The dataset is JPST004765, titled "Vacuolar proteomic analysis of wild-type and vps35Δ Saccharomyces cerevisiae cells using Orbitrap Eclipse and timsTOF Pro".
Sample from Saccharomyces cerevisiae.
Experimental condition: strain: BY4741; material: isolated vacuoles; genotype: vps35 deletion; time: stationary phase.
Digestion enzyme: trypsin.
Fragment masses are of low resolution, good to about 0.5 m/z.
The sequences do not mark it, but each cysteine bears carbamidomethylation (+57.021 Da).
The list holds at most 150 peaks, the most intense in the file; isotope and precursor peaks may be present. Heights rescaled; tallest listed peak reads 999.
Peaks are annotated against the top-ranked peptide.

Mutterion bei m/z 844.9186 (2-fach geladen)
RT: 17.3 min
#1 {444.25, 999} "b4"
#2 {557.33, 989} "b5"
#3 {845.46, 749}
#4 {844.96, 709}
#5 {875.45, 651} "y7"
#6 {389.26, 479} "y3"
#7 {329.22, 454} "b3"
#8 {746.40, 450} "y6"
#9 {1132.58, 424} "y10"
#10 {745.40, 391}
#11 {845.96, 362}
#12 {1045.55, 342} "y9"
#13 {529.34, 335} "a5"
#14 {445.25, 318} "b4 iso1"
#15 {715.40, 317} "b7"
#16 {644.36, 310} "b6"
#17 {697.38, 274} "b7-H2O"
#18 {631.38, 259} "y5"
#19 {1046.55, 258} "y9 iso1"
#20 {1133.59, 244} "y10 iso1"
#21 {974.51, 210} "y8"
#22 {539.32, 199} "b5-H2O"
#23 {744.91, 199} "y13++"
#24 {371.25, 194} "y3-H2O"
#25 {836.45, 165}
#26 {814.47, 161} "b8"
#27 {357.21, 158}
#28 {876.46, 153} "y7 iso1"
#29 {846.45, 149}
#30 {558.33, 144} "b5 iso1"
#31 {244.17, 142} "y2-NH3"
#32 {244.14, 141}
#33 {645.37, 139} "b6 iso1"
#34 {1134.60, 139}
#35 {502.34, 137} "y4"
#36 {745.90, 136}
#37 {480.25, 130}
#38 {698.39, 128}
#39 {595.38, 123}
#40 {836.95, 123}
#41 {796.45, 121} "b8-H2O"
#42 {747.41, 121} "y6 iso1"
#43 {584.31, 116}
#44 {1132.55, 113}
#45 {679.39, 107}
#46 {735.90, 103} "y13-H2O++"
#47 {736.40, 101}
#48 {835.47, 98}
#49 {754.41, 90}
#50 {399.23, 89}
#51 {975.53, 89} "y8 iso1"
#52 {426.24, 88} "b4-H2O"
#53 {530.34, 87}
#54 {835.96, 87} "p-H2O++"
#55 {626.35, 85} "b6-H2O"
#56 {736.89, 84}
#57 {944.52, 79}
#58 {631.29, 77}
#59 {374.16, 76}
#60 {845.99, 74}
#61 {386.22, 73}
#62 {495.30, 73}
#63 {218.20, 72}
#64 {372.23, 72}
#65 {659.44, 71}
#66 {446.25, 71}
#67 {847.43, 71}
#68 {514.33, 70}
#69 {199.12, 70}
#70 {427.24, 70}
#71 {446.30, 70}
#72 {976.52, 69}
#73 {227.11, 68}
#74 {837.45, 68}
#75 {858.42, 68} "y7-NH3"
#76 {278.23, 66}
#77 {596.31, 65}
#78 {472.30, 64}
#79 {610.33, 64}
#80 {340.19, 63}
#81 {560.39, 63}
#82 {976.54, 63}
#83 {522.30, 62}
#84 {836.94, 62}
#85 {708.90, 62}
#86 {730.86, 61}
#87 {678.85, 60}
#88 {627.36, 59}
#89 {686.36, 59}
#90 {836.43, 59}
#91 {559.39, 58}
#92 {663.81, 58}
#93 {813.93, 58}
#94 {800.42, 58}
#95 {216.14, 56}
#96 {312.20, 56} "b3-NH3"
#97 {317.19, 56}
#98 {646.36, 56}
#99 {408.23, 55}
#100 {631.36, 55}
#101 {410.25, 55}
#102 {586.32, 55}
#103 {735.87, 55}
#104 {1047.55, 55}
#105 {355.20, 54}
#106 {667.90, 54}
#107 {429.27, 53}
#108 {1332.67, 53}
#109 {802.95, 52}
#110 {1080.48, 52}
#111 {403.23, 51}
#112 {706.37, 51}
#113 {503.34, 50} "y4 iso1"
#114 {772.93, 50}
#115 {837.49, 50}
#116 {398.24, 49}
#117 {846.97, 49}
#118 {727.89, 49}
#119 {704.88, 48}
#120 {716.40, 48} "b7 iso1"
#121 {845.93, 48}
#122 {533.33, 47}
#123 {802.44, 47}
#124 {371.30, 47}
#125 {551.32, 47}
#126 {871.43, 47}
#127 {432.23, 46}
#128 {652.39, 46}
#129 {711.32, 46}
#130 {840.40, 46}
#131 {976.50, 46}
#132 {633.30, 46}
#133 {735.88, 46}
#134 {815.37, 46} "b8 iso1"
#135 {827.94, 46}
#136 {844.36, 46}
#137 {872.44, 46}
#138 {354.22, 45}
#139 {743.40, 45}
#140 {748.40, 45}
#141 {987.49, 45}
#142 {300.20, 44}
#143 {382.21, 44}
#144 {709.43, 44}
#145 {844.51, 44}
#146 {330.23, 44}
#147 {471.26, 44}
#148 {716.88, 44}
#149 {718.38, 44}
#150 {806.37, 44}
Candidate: SLQDISAVEDEIQNK (prob. 0.99)
Mods: none | Chemical formula: C70H117N19O29 | Monoisotopic mass: 1687.8265 Da | Backbone bonds with an ion: 11 of 14 | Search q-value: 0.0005 | Protein's organism: Saccharomyces cerevisiae | Neutral mass: 1687.823 Da | Cleavage: one end was not made by the enzyme | Stretches of unproven order: S1-L2, Q13-K15